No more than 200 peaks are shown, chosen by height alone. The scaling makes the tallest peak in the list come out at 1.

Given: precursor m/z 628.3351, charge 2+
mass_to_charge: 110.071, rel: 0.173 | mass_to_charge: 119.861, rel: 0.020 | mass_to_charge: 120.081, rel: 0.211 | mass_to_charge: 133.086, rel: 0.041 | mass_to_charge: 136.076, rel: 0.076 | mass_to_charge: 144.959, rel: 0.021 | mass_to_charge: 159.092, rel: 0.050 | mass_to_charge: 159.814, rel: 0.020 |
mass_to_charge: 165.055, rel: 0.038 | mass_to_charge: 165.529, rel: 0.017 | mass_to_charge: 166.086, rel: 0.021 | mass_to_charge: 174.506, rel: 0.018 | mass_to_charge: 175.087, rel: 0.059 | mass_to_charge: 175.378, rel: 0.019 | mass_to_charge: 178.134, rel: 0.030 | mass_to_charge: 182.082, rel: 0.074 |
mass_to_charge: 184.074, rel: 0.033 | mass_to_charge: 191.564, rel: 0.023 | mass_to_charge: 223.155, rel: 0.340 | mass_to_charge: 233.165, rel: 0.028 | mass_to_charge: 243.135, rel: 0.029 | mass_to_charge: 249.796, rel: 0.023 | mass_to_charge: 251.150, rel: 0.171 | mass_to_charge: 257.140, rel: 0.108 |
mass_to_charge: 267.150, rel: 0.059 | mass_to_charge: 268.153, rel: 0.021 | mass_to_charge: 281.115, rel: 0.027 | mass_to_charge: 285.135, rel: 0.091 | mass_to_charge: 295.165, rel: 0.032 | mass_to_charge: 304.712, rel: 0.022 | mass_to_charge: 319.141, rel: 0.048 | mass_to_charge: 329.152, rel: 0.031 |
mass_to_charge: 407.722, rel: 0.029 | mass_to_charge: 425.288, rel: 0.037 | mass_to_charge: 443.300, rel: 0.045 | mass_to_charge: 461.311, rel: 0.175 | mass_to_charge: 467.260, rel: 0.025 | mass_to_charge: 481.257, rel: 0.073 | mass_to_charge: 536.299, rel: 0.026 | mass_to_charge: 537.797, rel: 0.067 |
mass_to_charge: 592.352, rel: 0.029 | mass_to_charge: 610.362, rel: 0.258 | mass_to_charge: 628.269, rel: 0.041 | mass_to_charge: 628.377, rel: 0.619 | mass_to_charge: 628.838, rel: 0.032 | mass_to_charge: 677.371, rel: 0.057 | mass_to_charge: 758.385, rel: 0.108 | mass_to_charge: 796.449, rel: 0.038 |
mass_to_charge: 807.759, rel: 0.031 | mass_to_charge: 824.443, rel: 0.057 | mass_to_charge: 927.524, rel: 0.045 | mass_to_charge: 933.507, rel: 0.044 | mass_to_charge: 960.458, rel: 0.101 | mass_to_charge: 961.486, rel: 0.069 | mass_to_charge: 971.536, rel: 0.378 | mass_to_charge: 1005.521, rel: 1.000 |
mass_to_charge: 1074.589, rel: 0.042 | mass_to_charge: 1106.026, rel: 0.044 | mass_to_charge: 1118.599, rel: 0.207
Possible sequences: {"HIPRFYLFY": "confident"}
Elemental formula: C65H86N14O12
Calculated mass: 1254.6550 Da
Share of listed intensity explained: 45%
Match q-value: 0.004
From protein: Toll-like receptor 2 (TLR2, O60603)
Protein's organism: Homo sapiens
Precursor neutral mass: 1254.656 Da
Fragment matches: Imm-H at 110.071, Imm-F at 120.081, Imm-Y at 136.076, y1 at 182.082, a2 at 223.155, b2 at 251.150, y2 at 329.152, b6(2+) at 407.722, b8(2+) at 537.797, PRFYLF internal at 824.443, b7 at 927.524, y7 at 1005.521, b8 at 1074.589, y8 at 1118.599

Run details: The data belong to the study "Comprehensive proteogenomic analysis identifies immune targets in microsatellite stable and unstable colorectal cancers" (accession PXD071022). Origin (species): Homo sapiens. The sample: material: primary tumor tissue (colon); clinical group: colorectal adenocarcinoma; extract: HLA class I peptides (W6/32 immunoprecipitation). Prep note: protease digestion skipped. Spectra were acquired on Orbitrap Ascend.